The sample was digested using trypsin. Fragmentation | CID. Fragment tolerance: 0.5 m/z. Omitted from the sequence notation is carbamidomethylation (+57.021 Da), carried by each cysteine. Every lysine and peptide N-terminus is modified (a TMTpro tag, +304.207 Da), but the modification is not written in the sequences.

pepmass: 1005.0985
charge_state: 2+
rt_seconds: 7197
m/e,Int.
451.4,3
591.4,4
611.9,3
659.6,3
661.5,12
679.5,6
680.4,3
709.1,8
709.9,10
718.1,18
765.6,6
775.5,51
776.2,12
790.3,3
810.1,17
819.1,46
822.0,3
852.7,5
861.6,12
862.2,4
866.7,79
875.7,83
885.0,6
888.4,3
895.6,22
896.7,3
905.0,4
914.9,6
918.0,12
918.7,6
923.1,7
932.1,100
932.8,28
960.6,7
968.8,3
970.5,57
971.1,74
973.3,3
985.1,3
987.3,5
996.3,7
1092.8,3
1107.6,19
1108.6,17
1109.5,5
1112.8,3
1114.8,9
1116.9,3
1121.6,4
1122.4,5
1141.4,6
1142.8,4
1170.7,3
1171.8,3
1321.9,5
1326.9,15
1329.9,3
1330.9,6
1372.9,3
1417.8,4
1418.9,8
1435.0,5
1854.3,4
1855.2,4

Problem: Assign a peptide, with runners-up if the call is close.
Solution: SAKPETVIDSLLQ (99%)

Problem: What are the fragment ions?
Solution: y8+ (888.4), y10+ (1114.8), b3+ (895.6), b5+ (1121.6), b7+ (1321.9), b7++ (661.5), b8+ (1435.0), b8++ (718.1), b9++ (775.5), b10++ (819.1), b11++ (875.7), b12++ (932.1), b8-NH3+ (1417.8), b11-H2O++ (866.7), parent-H2O++ (996.3), b3+ M+1 (896.7)

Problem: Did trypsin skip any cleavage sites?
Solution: Missed sites: 0.

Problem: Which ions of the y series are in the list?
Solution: y8 and y10.

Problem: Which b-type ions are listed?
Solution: b3, b5, b7, b8, b9, b10, b11 and b12.